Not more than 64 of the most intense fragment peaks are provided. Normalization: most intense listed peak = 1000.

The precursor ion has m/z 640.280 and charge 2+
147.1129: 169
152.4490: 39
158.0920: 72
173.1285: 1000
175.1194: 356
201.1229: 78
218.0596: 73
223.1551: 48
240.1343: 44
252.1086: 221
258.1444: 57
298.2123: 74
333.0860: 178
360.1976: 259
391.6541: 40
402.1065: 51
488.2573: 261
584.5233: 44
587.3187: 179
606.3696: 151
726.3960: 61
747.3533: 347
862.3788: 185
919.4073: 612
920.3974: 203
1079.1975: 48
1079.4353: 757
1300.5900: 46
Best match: SIC[Carbamidomethyl]GDC[Carbamidomethyl]VQGQR (prob. 99%)
Mods: carbamidomethylation on C3 and carbamidomethylation on C6; Elemental formula: C48H82N18O19S2; Monoisotopic mass: 1278.5445 Da; Matched intensity: 77%; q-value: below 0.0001; Taxon: Homo sapiens
Assignments:
147.1129: 169 none
152.4490: 39 none
158.0920: 72 y1-NH3
173.1285: 1000 a2
175.1194: 356 y1
201.1229: 78 b2
218.0596: 73 int C[Carbamidomethyl]G
223.1551: 48 none
240.1343: 44 none
252.1086: 221 none
258.1444: 57 none
298.2123: 74 none
333.0860: 178 int C[Carbamidomethyl]GD
360.1976: 259 y3
391.6541: 40 none
402.1065: 51 none
488.2573: 261 y4
584.5233: 44 none
587.3187: 179 y5
606.3696: 151 none
726.3960: 61 none
747.3533: 347 y6
862.3788: 185 y7
919.4073: 612 y8
920.3974: 203 none
1079.1975: 48 none
1079.4353: 757 y9
1300.5900: 46 none

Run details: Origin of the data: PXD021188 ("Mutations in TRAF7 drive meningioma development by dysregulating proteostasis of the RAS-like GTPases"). Taxonomy: Homo sapiens. The study asks how loss of the E3 ubiquitin ligase TRAF7, mutated in meningioma, rewires the proteome of primary meningeal cells. These shotgun proteome runs likely compare TRAF7 knockdown (shTRAF7) with GFP control knockdown (shGFP), in triplicate. Digestion enzyme: trypsin. The peptides were measured on Q Exactive HF.